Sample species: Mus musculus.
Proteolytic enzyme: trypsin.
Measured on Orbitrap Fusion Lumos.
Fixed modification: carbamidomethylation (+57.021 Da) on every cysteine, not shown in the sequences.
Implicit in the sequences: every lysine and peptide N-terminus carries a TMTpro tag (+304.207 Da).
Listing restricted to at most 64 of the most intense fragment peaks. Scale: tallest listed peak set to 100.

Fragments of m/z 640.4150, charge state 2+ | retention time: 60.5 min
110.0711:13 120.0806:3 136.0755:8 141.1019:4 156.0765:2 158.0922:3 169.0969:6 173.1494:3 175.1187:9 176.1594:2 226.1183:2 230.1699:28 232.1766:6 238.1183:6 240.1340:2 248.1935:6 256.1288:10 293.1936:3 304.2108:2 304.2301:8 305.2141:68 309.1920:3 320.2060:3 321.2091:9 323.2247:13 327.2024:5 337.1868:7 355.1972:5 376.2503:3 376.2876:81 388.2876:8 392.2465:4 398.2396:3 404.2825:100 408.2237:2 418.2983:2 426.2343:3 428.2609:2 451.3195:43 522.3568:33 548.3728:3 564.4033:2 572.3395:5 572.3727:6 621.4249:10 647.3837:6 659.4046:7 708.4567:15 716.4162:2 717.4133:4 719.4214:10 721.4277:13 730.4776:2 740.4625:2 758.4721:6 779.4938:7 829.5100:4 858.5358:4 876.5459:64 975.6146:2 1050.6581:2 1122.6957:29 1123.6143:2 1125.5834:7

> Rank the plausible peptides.
VPASVAK
Est. probability: 99%
Close rivals: none close

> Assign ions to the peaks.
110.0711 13 unassigned
120.0806 3 unassigned
136.0755 8 unassigned
141.1019 4 internal PA-CO
156.0765 2 unassigned
158.0922 3 unassigned
169.0969 6 internal PA
173.1494 3 unassigned
175.1187 9 unassigned
176.1594 2 unassigned
226.1183 2 unassigned
230.1699 28 unassigned
232.1766 6 unassigned
238.1183 6 internal PAS-H2O
240.1340 2 unassigned
248.1935 6 unassigned
256.1288 10 internal PAS
293.1936 3 unassigned
304.2108 2 unassigned
304.2301 8 unassigned
305.2141 68 tag ion
309.1920 3 unassigned
320.2060 3 unassigned
321.2091 9 unassigned
323.2247 13 unassigned
327.2024 5 unassigned
337.1868 7 unassigned
355.1972 5 internal PASV
376.2503 3 unassigned
376.2876 81 a1
388.2876 8 unassigned
392.2465 4 unassigned
398.2396 3 unassigned
404.2825 100 b1
408.2237 2 unassigned
418.2983 2 unassigned
426.2343 3 internal PASVA
428.2609 2 unassigned
451.3195 43 y1
522.3568 33 y2
548.3728 3 unassigned
564.4033 2 unassigned
572.3395 5 unassigned
572.3727 6 b3
621.4249 10 y3
647.3837 6 unassigned
659.4046 7 b4
708.4567 15 y4
716.4162 2 unassigned
717.4133 4 unassigned
719.4214 10 unassigned
721.4277 13 unassigned
730.4776 2 a5
740.4625 2 b5-H2O
758.4721 6 b5
779.4938 7 y5
829.5100 4 b6
858.5358 4 y6-H2O
876.5459 64 y6
975.6146 2 unassigned
1050.6581 2 unassigned
1122.6957 29 unassigned
1123.6143 2 unassigned
1125.5834 7 unassigned

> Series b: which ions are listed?
b1, b3, b4, b5 and b6.

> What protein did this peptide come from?
Mitochondrial antiviral-signaling protein (Mavs, Q8VCF0), residues 340 to 346.

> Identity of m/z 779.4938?
m/z 779.4938: y5, the last 5 residues (ASVAK), charge 1+.